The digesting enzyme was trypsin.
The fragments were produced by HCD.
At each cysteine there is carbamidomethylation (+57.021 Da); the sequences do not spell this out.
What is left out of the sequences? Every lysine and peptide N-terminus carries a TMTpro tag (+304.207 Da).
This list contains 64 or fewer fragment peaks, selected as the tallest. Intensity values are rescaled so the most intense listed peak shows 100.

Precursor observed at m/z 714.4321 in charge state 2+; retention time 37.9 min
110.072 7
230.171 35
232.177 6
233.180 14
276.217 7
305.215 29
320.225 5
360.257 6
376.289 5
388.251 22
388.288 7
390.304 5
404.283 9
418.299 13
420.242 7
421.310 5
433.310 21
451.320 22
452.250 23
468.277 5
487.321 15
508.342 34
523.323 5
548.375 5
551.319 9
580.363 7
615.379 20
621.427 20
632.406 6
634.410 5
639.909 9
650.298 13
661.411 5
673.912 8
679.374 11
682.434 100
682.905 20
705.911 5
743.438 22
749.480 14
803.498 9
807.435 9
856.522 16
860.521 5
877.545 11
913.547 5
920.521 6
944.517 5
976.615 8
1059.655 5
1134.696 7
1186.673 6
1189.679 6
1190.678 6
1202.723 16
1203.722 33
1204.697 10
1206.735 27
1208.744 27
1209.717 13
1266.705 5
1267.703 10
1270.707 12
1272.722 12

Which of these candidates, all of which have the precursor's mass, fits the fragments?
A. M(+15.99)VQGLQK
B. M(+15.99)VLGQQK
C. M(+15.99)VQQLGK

Choice C, M(+15.99)VQQLGK. Matched b and y ion counts: 7 for A, 5 for B and 11 for C.

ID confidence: 0.99
Explained peaks: tag ion 305.215, y1-H2O 433.310, y1 451.320, b1 452.250, b2-CH4SO 487.321, y2 508.342, a2 523.323, b2 551.319, b3-CH4SO 615.379, y3 621.427, b3 679.374, p-CH4SO^2+ 682.434, b4-CH4SO 743.438, y4 749.480, b4 807.435, b5-CH4SO 856.522, y5-NH3 860.521, y5 877.545, b6-CH4SO 913.547, b5 920.521, y6 976.615